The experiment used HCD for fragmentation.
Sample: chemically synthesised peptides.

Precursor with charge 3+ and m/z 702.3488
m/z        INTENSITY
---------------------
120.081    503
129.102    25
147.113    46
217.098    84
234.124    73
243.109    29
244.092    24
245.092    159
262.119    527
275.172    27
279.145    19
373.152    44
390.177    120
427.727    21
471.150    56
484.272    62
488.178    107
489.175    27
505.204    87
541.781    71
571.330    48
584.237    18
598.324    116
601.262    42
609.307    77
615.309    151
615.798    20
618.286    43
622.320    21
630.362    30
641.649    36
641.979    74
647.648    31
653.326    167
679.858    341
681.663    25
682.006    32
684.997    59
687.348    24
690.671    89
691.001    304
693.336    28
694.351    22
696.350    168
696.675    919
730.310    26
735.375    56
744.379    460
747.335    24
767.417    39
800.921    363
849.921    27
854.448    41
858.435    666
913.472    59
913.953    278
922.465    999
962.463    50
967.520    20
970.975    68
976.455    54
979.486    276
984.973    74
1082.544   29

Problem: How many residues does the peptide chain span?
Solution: Residues: 17.

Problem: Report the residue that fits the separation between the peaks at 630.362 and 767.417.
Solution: The interval measures 137.055 and matches histidine (H), residue mass 137.059.

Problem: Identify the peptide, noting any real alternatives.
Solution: FNQDLEYLDLSHNQLQK (99%)

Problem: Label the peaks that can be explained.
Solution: 120.081 imm(F) | 129.102 y1-H2O | 147.113 y1 | 234.124 a2 | 243.109 int. NQ | 244.092 int. QD | 245.092 b2-NH3 | 262.119 b2 | 275.172 y2 | 373.152 b3-NH3 | 390.177 b3 | 427.727 y7 2+ | 484.272 y8 2+ | 488.178 b4-NH3 | 505.204 b4 | 541.781 y9 2+ | 598.324 y10 2+ | 601.262 b5-NH3 | 615.309 y15 3+ | 618.286 b5 | 630.362 y5 | 653.326 y16 3+ | 679.858 y11 2+ | 696.350 p-H2O 3+ | 696.675 p-NH3 3+ | 730.310 b6-NH3 | 735.375 y12-H2O 2+ | 744.379 y12 2+ | 747.335 b6 | 767.417 y6 | 800.921 y13 2+ | 849.921 y14-NH3 2+ | 854.448 y7 | 858.435 y14 2+ | 913.953 y15-NH3 2+ | 922.465 y15 2+ | 979.486 y16 2+